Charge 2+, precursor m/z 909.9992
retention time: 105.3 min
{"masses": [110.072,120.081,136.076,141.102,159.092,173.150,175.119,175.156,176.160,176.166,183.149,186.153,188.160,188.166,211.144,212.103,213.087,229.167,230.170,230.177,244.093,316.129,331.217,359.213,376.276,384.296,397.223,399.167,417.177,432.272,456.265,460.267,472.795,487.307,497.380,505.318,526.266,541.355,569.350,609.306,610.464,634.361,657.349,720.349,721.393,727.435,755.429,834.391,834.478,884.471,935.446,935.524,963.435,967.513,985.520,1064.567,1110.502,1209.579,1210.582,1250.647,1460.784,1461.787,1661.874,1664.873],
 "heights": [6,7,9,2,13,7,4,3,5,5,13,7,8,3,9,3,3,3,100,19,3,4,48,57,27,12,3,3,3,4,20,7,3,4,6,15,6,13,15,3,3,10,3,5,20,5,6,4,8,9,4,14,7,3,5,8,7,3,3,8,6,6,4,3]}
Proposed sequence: [TMT6plex]-EPIWETLSEEK[TMT6plex] - very high, 99%
Modified residues: a TMT 6/10/11-plex tag on the N-terminus and a TMT 6/10/11-plex tag on K11
Chemical formula: C77[13C]8H133N15[15N]2O26
Calculated monoisotopic mass: 1817.9817 Da
Intensity explained: 72%
Cleavages seen: 10 of 10
From protein: Small ribosomal subunit protein uS10m (MRPS10, P82664)
Species: Homo sapiens
Neutral mass: 1817.984 Da
Order taken from the database: none
Fragment matches: 159.092 imm. W; 183.149 internal PI-CO; 211.144 internal PI; 230.170 cleaved tag; 316.129 internal WE; 331.217 a1; 359.213 b1; 376.276 y1; 397.223 internal PIW; 399.167 internal WET-H2O; 417.177 internal WET; 456.265 b2; 487.307 y2-H2O; 505.318 y2; 526.266 internal PIWE; 541.355 a3; 569.350 b3; 634.361 y3; 721.393 y4; 727.435 a4; 755.429 b4; 834.478 y5; 884.471 b5; 935.524 y6; 967.513 b6-H2O; 985.520 b6; 1064.567 y7; 1250.647 y8; 1460.784 y10; 1461.787 y10+i

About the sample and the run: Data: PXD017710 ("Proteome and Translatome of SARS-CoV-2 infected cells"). Sample organism: Homo sapiens. Recorded for this sample: run type: fraction series; material: cells; fraction: 3. Protein cleavage by trypsin. Recorded with HCD fragmentation (instrument: Q Exactive HF).